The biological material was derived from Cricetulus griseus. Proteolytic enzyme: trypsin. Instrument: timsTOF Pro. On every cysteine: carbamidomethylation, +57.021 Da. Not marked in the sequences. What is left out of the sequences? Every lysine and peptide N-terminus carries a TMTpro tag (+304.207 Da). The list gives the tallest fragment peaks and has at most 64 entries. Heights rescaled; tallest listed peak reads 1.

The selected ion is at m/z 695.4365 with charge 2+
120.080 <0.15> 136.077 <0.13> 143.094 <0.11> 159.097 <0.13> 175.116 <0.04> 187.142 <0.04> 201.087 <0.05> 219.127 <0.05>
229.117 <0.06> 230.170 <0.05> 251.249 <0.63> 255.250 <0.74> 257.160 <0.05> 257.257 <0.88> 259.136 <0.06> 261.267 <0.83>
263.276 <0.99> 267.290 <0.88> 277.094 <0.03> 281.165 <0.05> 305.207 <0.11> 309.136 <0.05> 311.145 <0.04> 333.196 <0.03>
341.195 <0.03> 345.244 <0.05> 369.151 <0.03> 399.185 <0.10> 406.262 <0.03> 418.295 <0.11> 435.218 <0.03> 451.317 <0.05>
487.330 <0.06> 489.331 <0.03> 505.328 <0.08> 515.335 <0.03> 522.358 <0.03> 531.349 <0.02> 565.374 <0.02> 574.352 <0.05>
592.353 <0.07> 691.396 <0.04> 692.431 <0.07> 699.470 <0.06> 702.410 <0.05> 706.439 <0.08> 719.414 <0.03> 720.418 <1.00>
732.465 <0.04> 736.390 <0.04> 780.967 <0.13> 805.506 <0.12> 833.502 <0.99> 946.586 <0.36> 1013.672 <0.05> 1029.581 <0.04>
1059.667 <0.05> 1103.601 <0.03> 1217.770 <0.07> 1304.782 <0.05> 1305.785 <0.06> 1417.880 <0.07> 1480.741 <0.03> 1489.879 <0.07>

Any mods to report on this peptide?
No modification to report.

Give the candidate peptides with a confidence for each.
{"LSSQLILLQA": "99%"}

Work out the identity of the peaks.
y2-NH3 = 201.087, b1 = 418.295, b2 = 505.328, b3-H2O = 574.352, b4-H2O = 702.410, b4 = 720.418, a5 = 805.506, b5 = 833.502, b6 = 946.586, b7 = 1059.667

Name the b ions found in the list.
b1, b2, b4, b5, b6 and b7.

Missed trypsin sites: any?
Zero missed sites.